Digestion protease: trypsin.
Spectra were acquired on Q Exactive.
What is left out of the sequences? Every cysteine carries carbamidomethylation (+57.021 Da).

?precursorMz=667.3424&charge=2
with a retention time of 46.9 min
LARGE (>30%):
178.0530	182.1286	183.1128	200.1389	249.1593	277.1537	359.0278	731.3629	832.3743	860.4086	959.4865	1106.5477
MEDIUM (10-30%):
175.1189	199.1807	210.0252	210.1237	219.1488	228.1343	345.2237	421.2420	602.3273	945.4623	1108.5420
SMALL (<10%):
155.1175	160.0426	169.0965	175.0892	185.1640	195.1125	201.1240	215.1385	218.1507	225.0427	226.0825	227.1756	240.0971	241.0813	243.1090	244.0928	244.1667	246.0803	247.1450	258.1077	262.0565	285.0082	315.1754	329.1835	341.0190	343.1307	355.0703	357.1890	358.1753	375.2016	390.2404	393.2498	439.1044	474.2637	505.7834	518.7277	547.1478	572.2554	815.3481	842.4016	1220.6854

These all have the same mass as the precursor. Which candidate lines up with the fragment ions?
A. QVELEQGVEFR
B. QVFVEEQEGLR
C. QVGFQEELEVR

Chosen: B (QVFVEEQEGLR). Matched b and y ions by option: 3 for A, 10 for B and 3 for C.

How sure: secure
Interpreted peaks:
mz,ion
175.1189,y1
345.2237,y3
602.3273,y5
731.3629,y6
959.4865,y8
1106.5477,y9
228.1343,b2
375.2016,b3
474.2637,b4
860.4086,b7
210.1237,b2-H2O
357.1890,b3-H2O
358.1753,b3-NH3
842.4016,b7-H2O
200.1389,a2
219.1488,internal-VF-CO
240.0971,internal-EQ-H2O
247.1450,internal-VF
258.1077,internal-EQ